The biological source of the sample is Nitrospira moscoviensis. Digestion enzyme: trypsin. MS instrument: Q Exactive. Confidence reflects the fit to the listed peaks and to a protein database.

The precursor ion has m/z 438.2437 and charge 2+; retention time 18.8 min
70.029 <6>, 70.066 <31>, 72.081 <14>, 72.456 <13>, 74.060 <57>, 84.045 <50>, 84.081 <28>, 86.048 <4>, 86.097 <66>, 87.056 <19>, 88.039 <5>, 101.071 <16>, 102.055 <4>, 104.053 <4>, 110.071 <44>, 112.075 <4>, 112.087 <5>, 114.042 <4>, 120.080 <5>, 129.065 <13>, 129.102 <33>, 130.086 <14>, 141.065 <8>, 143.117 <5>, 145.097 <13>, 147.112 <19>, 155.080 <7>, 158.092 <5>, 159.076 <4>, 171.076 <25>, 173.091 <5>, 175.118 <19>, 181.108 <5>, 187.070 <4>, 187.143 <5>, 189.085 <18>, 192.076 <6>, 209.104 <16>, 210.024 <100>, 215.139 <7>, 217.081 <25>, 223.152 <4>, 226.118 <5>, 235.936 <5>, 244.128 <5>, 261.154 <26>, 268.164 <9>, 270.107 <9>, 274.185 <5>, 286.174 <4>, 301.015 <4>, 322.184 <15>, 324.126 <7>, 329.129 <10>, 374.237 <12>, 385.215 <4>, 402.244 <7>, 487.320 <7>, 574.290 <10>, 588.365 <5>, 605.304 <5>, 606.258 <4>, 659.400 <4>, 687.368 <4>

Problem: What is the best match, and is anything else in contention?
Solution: TDATILNK (0.99)

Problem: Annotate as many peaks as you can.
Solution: {"147.112": "y1", "261.154": "y2", "374.237": "y3", "487.320": "y4", "588.365": "y5", "659.400": "y6", "217.081": "b2", "129.102": "y1-H2O", "130.086": "y1-NH3", "244.128": "y2-NH3", "286.174": "y5-NH3²⁺", "270.107": "b3-H2O", "74.060": "a1", "189.085": "a2", "84.081": "immonium K-NH3", "86.097": "immonium L/I", "87.056": "immonium N", "88.039": "immonium D"}

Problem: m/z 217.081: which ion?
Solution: m/z 217.081 represents b2, namely the first 2 residues (TD), charge 1+.